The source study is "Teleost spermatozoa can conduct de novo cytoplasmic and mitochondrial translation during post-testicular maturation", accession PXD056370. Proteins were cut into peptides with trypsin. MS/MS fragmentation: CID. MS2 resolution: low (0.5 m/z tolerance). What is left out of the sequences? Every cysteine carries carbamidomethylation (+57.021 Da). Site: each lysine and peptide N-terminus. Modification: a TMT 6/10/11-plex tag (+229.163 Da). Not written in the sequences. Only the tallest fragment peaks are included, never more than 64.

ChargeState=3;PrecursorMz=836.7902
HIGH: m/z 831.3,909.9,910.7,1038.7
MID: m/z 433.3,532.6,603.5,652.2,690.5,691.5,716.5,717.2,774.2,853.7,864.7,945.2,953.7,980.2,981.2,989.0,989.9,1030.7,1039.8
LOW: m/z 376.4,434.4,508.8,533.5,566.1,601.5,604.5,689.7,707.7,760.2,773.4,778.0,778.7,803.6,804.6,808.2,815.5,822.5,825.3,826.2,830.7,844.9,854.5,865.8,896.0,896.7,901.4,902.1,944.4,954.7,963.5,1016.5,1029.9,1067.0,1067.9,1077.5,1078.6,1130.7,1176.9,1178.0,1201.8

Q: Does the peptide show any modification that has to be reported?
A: None to report.

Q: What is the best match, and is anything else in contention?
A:
#1 SKENVNATENCISAVGK (99%)

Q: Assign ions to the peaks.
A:
* 1038.7 = b15 2+
* 909.9 = b12 2+
* 980.2 = b14-H2O 2+
* 433.3 = y2
* 853.7 = y14 2+ or b11 2+
* 690.5 = y5
* 953.7 = b13 2+
* 989.0 = b14 2+
* 716.5 = b9 2+
* 532.6 = y3
* 603.5 = y4
* 691.5 = y5 isotope
* 652.2 = b8 2+
* 566.1 = b6 2+
* 773.4 = b10 2+
* 803.6 = y6 or b3
* 601.5 = b7 2+
* 1067.0 = b16 2+
* 434.4 = y2 isotope
* 963.5 = y7
* 533.5 = y3 isotope
* 376.4 = y1
* 1130.7 = b6
* 1201.8 = b7
* 604.5 = y4 isotope